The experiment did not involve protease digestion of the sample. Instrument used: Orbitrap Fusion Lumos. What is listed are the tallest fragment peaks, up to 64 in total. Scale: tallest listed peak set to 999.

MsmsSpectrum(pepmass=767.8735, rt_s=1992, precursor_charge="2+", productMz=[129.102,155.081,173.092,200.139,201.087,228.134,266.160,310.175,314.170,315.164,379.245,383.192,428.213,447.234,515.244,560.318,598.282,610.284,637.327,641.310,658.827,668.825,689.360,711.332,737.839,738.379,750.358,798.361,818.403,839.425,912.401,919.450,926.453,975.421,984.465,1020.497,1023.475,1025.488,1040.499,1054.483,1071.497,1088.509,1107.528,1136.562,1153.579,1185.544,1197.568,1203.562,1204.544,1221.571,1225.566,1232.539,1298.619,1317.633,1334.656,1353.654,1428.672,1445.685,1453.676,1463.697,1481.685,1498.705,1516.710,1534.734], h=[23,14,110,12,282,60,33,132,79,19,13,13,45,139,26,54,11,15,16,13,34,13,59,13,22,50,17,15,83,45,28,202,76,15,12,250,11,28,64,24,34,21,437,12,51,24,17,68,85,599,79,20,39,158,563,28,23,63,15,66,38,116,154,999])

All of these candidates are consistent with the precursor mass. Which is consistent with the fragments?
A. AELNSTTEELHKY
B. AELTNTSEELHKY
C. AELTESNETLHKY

AELNSTTEELHKY, candidate A. Compare the matched b and y ions: 19 for A, 14 for B and 12 for C.

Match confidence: confident, 99%
Fragment annotation: 1534.734 (parent), 1221.571 (y10), 1334.656 (y11), 1107.528 (y9), 201.087 (b2), 1020.497 (y8), 919.450 (y7), 1317.633 (y11-NH3), 447.234 (y3), 310.175 (y2), 173.092 (a2), 1204.544 (y10-NH3), 818.403 (y6), 1225.566 (b11), 314.170 (b3), 1203.562 (y10-H2O), 1463.697 (y12), 1445.685 (y12-H2O), 228.134 (int LN), 689.360 (y5), 560.318 (y4), 428.213 (b4), 658.827 (y11-H2O 2+), 266.160 (int HK), 1353.654 (b12), 515.244 (b5), 1088.509 (b10), 315.164 (int LNS), 1197.568 (a11), 975.421 (b9), 668.825 (b12-NH3 2+), 379.245 (int LHK), 200.139 (int LN-CO), 598.282 (b6-H2O)